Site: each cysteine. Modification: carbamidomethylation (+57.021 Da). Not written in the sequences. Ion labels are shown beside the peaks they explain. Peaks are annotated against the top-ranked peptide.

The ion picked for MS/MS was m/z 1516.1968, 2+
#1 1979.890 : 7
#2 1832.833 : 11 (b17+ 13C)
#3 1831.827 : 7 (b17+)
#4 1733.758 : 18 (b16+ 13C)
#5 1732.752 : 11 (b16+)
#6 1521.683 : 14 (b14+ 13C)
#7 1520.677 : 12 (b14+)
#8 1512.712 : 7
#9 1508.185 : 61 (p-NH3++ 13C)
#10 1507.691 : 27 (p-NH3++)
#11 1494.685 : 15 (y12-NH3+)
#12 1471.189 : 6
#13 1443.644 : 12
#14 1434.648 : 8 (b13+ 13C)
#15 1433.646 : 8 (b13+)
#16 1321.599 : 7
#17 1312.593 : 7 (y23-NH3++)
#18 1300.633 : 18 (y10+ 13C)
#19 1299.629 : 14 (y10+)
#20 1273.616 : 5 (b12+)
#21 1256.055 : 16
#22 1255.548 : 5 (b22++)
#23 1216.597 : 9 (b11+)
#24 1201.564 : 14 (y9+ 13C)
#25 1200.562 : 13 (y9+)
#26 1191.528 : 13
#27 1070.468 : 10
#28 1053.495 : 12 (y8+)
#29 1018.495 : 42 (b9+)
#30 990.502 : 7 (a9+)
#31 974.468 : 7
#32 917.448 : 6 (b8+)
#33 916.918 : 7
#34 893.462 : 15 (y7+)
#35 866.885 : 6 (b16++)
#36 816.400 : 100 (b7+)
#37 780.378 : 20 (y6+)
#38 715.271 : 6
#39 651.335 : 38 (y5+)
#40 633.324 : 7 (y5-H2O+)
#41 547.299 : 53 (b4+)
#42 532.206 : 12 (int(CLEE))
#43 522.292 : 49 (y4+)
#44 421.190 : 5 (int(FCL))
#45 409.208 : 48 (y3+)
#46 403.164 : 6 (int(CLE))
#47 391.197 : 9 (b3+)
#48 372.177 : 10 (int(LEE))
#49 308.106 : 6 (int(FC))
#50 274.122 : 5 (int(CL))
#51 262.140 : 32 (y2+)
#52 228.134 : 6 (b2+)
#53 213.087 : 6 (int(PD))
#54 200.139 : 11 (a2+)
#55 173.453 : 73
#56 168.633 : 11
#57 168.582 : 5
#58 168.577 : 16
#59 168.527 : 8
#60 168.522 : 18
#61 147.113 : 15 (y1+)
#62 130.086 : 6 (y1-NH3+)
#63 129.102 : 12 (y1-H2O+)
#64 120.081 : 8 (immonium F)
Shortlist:
  NIYRPGDTTPTGCSPDVFCLEELFDK 0.99
Elemental formula: C132H199N33O45S2; Error: +1.7 ppm; Bond coverage: 20 of 25; Protein match: Aldehyde oxidoreductase (SMUL_2101, A0AA86AMD8); Residues: 565-590; Neutral mass: 3030.379 Da

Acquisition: The study's record names Sulfurospirillum multivorans and Sulfurospirillum cavolei NBRC 109482. Peptides were produced with trypsin as the protease. MS instrument: Orbitrap Fusion | fragmentation: HCD.